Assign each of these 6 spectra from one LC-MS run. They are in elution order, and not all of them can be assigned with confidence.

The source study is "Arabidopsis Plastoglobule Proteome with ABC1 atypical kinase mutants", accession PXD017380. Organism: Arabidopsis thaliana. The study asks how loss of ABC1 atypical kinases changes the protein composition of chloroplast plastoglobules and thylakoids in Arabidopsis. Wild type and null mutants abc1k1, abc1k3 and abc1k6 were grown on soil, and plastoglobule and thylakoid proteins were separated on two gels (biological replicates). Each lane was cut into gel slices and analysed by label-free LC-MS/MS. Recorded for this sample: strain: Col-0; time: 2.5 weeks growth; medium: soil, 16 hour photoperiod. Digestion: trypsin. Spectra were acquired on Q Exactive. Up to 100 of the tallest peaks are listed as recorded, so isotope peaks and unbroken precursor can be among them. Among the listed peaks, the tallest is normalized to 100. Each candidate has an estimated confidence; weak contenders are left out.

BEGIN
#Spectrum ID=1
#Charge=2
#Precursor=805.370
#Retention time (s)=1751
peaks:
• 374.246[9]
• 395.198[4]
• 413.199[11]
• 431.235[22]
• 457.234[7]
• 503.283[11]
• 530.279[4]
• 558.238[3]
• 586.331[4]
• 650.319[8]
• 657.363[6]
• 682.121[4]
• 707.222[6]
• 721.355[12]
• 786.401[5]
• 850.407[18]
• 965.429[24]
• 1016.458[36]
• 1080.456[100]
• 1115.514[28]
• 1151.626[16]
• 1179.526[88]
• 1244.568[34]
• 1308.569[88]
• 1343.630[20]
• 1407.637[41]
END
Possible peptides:
- TTVEVDDEAM[Oxidation]ELNK 99%
Ion assignments:
| m/z | ion |
|---|---|
| 1080.456 | y9 |
| 1179.526 | y10 |
| 1308.569 | y11 |
| 1407.637 | y12 |
| 1016.458 | y9-CH4SO |
| 1244.568 | y11-CH4SO |
| 965.429 | y8 |
| 1343.630 | y12-CH4SO |
| 850.407 | y7 |
| 721.355 | y6 |
| 503.283 | y4 |
| 413.199 | b4-H2O |
| 374.246 | y3 |
| 650.319 | y5 |
| 657.363 | y6-CH4SO |
| 786.401 | y7-CH4SO |
| 530.279 | b5 |

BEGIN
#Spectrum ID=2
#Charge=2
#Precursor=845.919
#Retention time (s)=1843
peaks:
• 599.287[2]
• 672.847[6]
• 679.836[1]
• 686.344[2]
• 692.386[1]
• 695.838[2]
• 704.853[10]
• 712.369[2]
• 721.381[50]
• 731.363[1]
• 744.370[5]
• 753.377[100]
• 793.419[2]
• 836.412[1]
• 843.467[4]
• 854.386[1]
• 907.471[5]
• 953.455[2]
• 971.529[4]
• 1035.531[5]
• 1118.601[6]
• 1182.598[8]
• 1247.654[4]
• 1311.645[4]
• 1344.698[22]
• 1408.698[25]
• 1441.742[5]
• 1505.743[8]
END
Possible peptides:
- NAPPEFQNTK[Formyl]LM[Oxidation]TR 55%
- NAPPEFQNTKLM[Oxidation]T[Formyl]R 30%
- anything else 15%
Ion assignments for the first candidate:
| m/z | ion |
|---|---|
| 753.377 | y12++ |
| 721.381 | y12-CH4SO++ |
| 1408.698 | y11 |
| 1344.698 | y11-CH4SO |
| 704.853 | y11++ |
| 1182.598 | y9 |
| 1505.743 | y12 |
| 1118.601 | y9-CH4SO |
| 1035.531 | y8 |
| 744.370 | y12-H2O++ |
| 1441.742 | y12-CH4SO |
| 907.471 | y7 |
| 1311.645 | y10 |
| 971.529 | y8-CH4SO |
| 843.467 | y7-CH4SO |
| 599.287 | internal PPEFQ |
| 692.386 | y5 |

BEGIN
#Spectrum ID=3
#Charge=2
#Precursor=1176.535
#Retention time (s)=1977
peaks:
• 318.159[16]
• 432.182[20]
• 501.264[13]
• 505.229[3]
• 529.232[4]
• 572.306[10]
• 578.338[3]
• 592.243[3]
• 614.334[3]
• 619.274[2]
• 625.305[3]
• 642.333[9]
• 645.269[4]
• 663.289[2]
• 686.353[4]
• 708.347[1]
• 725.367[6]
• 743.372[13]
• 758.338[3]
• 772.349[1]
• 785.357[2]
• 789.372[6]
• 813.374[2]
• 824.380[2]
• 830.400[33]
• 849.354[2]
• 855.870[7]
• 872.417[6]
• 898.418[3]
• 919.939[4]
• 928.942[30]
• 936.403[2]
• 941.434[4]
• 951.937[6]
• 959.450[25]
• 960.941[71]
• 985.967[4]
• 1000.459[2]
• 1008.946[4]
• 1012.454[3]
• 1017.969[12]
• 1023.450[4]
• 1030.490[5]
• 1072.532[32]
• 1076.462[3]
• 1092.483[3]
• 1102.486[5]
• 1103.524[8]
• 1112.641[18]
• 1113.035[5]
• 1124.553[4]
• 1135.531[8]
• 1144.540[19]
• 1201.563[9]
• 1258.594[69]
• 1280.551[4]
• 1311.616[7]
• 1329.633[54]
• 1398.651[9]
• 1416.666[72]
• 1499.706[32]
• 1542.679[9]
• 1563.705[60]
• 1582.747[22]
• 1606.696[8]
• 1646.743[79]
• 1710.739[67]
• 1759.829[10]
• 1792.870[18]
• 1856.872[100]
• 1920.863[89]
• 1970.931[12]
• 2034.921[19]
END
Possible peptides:
- M[Oxidation]GINPIMM[Dioxidation]SAGELESGNAGEPAK 45%
- M[Oxidation]GINPIM[Dioxidation]MSAGELESGNAGEPAK 40%
Ion assignments for the first candidate:
| m/z | ion |
|---|---|
| 1920.863 | y19 |
| 1416.666 | y15 |
| 960.941 | y19++ |
| 1258.594 | y13 |
| 1710.739 | y17 |
| 1329.633 | y14 |
| 830.400 | y9 |
| 1072.532 | y11 |
| 959.450 | y10 |
| 1144.540 | prec-CH4SO++ |
| 2034.921 | y20 |
| 743.372 | y8 |
| 501.264 | y5 |
| 1017.969 | y20++ |
| 572.306 | y6 |
| 642.333 | b6 |
| 1201.563 | y12 |
| 1398.651 | y15-H2O |
| 1311.616 | y14-H2O |
| 855.870 | y17++ |
| 725.367 | y8-H2O |
| 951.937 | y19-H2O++ |
| 686.353 | y7 |
| 1008.946 | y20-H2O++ |
| 1280.551 | b12 |
| 941.434 | y10-H2O |
| 1023.450 | b9 |
| 1076.462 | b10-H2O |
| 614.334 | a6 |
| 625.305 | b6-NH3 |
| 936.403 | b8 |
| 663.289 | internal PIMM[Dioxidation]SA |
| 813.374 | y9-NH3 |

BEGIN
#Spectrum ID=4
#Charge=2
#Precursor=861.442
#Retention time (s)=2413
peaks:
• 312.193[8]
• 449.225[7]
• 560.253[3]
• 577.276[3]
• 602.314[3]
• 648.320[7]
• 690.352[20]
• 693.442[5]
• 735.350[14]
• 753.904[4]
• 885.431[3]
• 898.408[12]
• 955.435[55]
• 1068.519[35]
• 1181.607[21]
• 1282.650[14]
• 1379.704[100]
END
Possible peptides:
- GWVPTLLGYSAQGAC[Propionamide]K 70%
- anything else 30%
Ion assignments:
| m/z | ion |
|---|---|
| 1379.704 | y13 |
| 955.435 | y9 |
| 1068.519 | y10 |
| 1181.607 | y11 |
| 690.352 | y13++ |
| 1282.650 | y12 |
| 735.350 | y7 |
| 898.408 | y8 |
| 312.193 | internal PTL |
| 449.225 | y4 |
| 648.320 | y6 |
| 577.276 | y5 |
| 560.253 | y5-NH3 |

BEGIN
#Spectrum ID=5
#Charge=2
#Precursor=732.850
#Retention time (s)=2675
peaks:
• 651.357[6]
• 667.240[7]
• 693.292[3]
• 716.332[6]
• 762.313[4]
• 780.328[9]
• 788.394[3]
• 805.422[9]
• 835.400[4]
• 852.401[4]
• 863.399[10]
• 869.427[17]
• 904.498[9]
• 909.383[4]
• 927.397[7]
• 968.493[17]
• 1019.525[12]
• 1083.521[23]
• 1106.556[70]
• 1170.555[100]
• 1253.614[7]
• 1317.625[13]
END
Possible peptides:
- FFSDVW[Dioxidation]M[Oxidation]LFPK 80%
- FFSDVW[Dioxidation]MLFP[Oxidation]K 5%
Ion assignments for the first candidate:
| m/z | ion |
|---|---|
| 1170.555 | y9 |
| 1106.556 | y9-CH4SO |
| 1083.521 | y8 |
| 869.427 | y6 |
| 968.493 | y7 |
| 1317.625 | y10 |
| 1019.525 | y8-CH4SO |
| 805.422 | y6-CH4SO |
| 904.498 | y7-CH4SO |
| 651.357 | y5 |
| 852.401 | y6-NH3 |

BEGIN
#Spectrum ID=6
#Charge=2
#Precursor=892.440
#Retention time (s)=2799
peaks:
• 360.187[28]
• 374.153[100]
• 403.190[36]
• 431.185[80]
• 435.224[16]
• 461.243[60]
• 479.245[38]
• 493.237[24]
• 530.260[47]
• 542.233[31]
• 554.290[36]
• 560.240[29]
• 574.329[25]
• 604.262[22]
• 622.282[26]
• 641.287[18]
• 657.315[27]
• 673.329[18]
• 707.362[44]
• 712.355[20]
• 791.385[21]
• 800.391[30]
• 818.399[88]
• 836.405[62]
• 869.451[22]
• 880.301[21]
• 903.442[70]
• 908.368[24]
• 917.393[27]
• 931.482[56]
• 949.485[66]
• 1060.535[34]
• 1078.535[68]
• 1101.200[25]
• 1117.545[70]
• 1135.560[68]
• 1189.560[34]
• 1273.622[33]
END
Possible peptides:
- LTYTLDEIEGPFEVAS 90%
Ion assignments:
| m/z | ion |
|---|---|
| 818.399 | b7-H2O |
| 1117.545 | b10-H2O |
| 1135.560 | b10 |
| 1078.535 | b9 |
| 949.485 | b8 |
| 836.405 | b7 |
| 461.243 | b4-H2O |
| 931.482 | b8-H2O |
| 707.362 | b6 |
| 479.245 | b4 |
| 1060.535 | b9-H2O |
| 360.187 | b3-H2O |
| 574.329 | b5-H2O |